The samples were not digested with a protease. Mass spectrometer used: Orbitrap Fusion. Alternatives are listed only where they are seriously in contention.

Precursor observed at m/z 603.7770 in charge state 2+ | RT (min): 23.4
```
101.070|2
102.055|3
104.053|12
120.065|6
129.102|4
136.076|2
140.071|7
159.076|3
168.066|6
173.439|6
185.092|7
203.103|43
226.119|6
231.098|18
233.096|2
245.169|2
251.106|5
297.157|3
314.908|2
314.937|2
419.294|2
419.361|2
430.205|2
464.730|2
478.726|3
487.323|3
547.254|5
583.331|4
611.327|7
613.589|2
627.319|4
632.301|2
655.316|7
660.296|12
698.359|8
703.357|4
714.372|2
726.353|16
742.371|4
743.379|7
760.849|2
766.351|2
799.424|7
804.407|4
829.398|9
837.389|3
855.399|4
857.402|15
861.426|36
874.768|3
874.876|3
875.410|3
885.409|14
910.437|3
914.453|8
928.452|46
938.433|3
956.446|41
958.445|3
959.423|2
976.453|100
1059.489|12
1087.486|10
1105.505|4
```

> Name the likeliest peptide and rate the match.
TEDGTRPQAMT
How sure: 99%

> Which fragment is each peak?
Imm-Q 101.070, y1-18 102.055, Imm-M 104.053, y1 120.065, int. GT 159.076, a2 203.103, int. PQ 226.119, b2 231.098, y2-18 233.096, y2 251.106, int. PQA 297.157, int. DGTR 430.205, b9^2 478.726, y5 547.254, a6 632.301, b6 660.296, y6 703.357, y7 804.407, y8 861.426, b8 885.409, a9 928.452, b9-18 938.433, b9 956.446, y9-18 958.445, y9-17 959.423, y9 976.453, a10 1059.489, b10 1087.486, y10 1105.505

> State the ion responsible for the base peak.
That's y9 at m/z 976.453, in other words the last 9 residues (DGTRPQAMT), charge 1+.

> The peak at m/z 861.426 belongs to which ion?
Identity of m/z 861.426: y8 - the last 8 residues (GTRPQAMT), charge 1+.

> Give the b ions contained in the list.
b2, b6, b8, b9 and b10.

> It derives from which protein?
Extended synaptotagmin-2 (ESYT2, A0FGR8), residues 911 to 921.